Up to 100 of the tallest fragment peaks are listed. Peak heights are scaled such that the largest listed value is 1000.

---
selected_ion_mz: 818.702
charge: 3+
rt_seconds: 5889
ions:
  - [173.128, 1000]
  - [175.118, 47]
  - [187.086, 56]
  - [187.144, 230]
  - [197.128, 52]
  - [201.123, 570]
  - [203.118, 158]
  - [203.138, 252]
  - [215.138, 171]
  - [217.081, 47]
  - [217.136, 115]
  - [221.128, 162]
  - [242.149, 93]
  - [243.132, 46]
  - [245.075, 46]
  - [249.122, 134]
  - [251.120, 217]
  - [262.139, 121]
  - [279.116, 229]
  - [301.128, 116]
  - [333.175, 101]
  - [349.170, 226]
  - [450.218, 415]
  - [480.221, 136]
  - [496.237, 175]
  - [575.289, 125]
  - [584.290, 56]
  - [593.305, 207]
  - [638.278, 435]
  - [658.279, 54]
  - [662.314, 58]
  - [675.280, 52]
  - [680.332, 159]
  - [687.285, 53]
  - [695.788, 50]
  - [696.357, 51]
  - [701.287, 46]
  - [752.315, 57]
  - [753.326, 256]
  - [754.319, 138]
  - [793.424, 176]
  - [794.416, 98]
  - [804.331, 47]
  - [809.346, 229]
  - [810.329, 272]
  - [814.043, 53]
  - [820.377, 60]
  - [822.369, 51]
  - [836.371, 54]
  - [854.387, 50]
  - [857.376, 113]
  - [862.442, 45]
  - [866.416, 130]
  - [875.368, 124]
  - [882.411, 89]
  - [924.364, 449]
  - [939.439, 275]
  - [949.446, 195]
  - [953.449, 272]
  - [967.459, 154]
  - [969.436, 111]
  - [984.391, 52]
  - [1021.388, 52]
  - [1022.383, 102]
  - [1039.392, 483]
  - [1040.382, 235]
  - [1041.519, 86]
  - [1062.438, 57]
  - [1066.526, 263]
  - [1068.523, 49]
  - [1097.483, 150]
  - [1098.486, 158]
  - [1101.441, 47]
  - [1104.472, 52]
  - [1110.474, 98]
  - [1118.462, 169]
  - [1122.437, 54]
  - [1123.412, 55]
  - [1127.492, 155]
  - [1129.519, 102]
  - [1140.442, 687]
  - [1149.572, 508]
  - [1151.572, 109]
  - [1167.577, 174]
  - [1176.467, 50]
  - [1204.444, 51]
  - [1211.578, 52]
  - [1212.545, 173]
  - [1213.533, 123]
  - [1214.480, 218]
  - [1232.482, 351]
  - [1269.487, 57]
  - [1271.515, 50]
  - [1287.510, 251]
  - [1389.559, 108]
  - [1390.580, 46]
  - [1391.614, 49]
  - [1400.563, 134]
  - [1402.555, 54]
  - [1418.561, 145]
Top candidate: TVINDHIC[Carbamidomethyl]LTFTDN[Deamidated]GNGMTSDK
P(correct): 80%
Other contenders: TVINDHIC[Carbamidomethyl]LTFTDNGN[Deamidated]GMTSDK (20%)
The peaks do not settle the modification site.
Organism: Homo sapiens
Precursor neutral mass: 2453.084 Da
Assignments under the best match:
mz,ion
173.128,a2
187.144,internal LT-CO
197.128,internal LT-H2O
201.123,b2
215.138,internal LT
217.081,internal TD
221.128,internal TF-CO
249.122,internal TF
262.139,y2
349.170,y3
450.218,y4
480.221,internal INDH
575.289,b10-H2O++
584.290,b10++
638.278,y6
662.314,b6-H2O
680.332,b6
752.315,y7
793.424,b7
809.346,y8
924.364,y9
953.449,b8
1021.388,y10-H2O
1022.383,y10-NH3
1039.392,y10
1062.438,y19-NH3++
1066.526,b9
1122.437,y11-H2O
1123.412,y11-NH3
1127.492,y20++
1140.442,y11
1149.572,b10-H2O
1167.577,b10
1269.487,y12-H2O
1287.510,y12

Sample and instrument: The sample under study is from Homo sapiens. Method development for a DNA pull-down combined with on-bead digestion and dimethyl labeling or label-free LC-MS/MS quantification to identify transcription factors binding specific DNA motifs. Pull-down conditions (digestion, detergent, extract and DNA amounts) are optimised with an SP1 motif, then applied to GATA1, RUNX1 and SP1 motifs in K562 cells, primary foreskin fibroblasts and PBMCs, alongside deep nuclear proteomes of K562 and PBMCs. Conditions of this sample: strain: K562; treatment: none (nuclear proteome); extract: nuclear extract, FASP digest; method: label-free, SAX fractionation; fraction: SAX pH 3. Peptides were produced with trypsin as the protease. Fragmentation technique: HCD.